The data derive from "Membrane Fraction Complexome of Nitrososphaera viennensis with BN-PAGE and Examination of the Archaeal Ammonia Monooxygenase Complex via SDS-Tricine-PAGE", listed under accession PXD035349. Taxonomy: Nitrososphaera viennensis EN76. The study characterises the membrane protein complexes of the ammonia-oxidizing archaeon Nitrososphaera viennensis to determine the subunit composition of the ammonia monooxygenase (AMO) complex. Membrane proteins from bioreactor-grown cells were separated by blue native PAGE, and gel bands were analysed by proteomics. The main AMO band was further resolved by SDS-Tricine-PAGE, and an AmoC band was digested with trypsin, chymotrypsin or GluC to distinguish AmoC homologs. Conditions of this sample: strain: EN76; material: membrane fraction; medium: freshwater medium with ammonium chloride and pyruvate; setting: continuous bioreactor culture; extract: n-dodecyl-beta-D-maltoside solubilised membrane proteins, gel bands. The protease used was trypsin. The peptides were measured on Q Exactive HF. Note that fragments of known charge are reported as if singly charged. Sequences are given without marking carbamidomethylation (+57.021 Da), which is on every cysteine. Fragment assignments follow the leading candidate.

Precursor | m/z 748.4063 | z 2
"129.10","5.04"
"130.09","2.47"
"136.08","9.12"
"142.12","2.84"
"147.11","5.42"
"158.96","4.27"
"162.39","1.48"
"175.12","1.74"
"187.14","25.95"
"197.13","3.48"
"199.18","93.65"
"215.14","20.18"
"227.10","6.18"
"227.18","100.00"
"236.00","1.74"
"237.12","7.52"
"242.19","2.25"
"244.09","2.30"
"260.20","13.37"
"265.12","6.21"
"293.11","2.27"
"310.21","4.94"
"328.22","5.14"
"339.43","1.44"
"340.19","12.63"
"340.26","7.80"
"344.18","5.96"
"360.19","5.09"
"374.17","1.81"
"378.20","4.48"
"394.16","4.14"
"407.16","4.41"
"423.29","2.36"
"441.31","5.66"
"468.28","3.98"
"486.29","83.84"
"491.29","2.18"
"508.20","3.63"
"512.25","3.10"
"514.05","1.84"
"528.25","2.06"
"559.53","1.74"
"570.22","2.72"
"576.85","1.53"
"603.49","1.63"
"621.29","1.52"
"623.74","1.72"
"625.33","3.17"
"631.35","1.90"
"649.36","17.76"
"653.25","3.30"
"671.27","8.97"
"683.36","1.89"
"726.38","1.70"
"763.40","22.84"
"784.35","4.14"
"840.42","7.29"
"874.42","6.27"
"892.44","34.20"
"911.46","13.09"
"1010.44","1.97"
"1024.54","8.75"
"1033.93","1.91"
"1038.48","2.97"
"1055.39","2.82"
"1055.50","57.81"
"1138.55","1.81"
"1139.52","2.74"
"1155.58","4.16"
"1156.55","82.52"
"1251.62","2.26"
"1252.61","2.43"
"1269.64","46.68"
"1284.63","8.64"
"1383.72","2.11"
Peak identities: y1 (147.11) | y2 (260.20) | y4 (486.29) | y5 (649.36) | y6 (763.40) | y7 (892.44) | y8 (1055.50) | y8++ (528.25) | y9 (1156.55) | y10 (1269.64) | b2 (227.18) | b3 (340.26) | b4 (441.31) | y1-H2O (129.10) | y1-NH3 (130.09) | y2-H2O (242.19) | y4-H2O (468.28) | y5-H2O (631.35) | y8-NH3 (1038.48) | y9-H2O (1138.55) | y9-NH3 (1139.52) | y10-H2O (1251.62) | y10-NH3 (1252.61) | b4-H2O (423.29) | a2 (199.18) | IT-CO internal (187.14) | IT-H2O internal (197.13) | IT internal (215.14) | PE internal (227.10) | TY-CO internal (237.12) | EN internal (244.09) | TY internal (265.12) | YE internal (293.11) | LIT-H2O internal (310.21) | LIT internal (328.22) | PEL internal (340.19) | ITY-H2O internal (360.19) | ITY internal (378.20) | TYE internal (394.16) | YEN internal (407.16) | LITY internal (491.29) | TYEN internal (508.20) | YENY internal (570.22) | Imm-Y (136.08)
Leading candidate: ILITYENYPELK (firm)
Mass error: +0.7 ppm; Matched intensity: 87%; Bonds covered: 9 of 11; Species: Nitrososphaera viennensis; Precursor neutral mass: 1494.798 Da; Residues the ladder does not order: P9-E10